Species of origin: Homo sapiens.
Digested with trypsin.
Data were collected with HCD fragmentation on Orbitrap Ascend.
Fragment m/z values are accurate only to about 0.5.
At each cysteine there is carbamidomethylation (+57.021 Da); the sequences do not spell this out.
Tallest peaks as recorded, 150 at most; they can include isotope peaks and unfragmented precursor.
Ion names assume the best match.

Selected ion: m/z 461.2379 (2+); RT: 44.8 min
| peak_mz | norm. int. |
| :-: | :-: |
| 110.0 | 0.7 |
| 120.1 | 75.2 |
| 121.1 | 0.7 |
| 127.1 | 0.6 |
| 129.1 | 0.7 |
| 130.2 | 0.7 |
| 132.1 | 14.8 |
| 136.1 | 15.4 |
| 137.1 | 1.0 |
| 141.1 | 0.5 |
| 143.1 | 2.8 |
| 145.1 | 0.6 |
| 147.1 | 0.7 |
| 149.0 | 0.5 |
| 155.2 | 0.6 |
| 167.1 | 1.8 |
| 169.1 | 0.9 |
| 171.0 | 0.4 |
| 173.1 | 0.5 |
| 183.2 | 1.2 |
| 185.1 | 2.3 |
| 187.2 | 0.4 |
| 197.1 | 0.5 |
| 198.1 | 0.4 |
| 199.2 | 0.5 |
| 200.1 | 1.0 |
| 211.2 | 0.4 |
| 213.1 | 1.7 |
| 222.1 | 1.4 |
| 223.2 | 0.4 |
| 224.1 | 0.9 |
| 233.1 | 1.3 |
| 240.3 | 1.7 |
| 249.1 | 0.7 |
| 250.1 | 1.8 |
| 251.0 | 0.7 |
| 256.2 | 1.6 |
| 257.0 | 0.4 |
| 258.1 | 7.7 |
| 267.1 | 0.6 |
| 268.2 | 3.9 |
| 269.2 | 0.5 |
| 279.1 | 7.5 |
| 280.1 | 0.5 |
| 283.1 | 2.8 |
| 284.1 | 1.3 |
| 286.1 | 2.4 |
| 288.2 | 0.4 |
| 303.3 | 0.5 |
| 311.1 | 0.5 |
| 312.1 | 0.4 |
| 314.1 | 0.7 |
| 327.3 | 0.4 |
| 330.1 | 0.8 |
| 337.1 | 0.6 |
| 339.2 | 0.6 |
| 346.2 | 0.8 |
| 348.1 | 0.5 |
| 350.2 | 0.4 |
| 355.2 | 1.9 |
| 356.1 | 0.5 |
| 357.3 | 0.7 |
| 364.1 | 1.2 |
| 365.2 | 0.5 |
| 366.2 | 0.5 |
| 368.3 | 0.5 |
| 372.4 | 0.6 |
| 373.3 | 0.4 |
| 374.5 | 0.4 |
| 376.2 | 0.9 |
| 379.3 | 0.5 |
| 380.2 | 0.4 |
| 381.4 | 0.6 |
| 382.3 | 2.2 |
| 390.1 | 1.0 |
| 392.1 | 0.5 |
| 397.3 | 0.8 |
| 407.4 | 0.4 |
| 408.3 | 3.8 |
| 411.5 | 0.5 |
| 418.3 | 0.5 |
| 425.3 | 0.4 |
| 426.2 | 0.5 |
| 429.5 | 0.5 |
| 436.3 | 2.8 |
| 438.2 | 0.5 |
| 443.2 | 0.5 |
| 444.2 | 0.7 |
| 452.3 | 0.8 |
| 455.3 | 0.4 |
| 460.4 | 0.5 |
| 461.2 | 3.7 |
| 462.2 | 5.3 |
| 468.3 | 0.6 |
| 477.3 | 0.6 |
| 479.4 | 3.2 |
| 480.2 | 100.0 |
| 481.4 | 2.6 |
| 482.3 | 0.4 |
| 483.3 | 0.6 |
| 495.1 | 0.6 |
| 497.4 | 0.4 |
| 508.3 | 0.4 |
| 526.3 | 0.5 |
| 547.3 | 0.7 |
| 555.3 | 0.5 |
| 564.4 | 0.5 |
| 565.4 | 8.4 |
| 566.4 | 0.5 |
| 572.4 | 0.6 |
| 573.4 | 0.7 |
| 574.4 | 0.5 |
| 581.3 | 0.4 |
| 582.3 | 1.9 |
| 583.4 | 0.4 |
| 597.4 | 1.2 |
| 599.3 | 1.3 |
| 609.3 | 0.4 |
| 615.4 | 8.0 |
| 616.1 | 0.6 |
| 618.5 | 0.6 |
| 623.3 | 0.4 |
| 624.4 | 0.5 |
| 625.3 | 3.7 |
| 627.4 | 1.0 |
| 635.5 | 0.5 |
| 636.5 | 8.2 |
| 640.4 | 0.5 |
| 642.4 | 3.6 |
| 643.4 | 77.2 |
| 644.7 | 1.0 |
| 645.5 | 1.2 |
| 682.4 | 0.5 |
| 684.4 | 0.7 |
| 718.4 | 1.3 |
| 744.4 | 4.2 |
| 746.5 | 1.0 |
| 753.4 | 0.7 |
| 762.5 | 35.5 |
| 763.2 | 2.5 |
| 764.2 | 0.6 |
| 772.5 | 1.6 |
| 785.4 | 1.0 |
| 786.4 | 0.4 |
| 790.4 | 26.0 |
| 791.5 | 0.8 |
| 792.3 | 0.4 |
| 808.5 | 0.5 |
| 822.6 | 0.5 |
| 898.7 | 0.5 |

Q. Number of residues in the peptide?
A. Peptide length = 7 residues.

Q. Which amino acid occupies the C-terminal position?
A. L/I, leucine or isoleucine.

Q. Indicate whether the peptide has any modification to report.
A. Yes, as follows: a heavy SILAC label on R1.

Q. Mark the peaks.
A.
132.1  y1 +L
279.1  y2 +F
268.2  b2 +R[Label:13C(6)15N(4)]T
480.2  b4 +PD
643.4  b5 +Y
790.4  b6 +F
625.3  b5-H2O
615.4  a5
120.1  immonium F
136.1  immonium Y
481.4  b4 isotope
791.5  b6 isotope

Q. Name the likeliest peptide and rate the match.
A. R[Label:13C(6)15N(4)]TPDYFL
Estimated probability: 0.98
Alternative assignments: none close

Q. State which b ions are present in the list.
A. b2, b4, b5 and b6.